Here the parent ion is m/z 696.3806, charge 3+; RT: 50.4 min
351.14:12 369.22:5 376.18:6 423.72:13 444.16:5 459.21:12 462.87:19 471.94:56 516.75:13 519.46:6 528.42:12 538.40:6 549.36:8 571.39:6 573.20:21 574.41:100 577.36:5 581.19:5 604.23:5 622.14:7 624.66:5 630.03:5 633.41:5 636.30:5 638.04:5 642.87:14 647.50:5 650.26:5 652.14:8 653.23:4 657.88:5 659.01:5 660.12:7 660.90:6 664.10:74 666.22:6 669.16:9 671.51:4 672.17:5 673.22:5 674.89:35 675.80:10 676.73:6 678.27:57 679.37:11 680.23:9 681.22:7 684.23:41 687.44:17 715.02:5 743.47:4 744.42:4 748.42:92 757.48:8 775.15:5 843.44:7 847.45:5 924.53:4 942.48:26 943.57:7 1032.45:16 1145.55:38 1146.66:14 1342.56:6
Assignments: 376.18 -> y1; 423.72 -> b6^2+ or y5^2+; 459.21 -> b7^2+ or y2-H2O; 471.94 -> y6^2+; 516.75 -> b8^2+; 528.42 -> y7^2+; 573.20 -> b9^2+; 574.41 -> y3; 744.42 -> y4; 748.42 -> b12-H2O^2+; 924.53 -> y6-H2O; 942.48 -> y6; 943.57 -> y6 isotope; 1032.45 -> b8; 1145.55 -> b9; 1146.66 -> b9 isotope
Assignment: (tmt)-SAEEEAADLPTK(ac)PTK(tmt) (99%)
PTMs: a TMT 6/10/11-plex tag on the N-terminus, acetylation on K12 and a TMT 6/10/11-plex tag on K15 | Theoretical neutral mass: 2086.1200 Da | Observed mass: 2086.120 Da

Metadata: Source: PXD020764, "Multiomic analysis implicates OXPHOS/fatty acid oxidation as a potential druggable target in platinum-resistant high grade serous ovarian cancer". Sample origin: Homo sapiens. The digest was prepared with trypsin. Note that the data were acquired on Orbitrap Fusion with CID fragmentation. Fragments were measured at unit resolution, so match them within 0.5 m/z.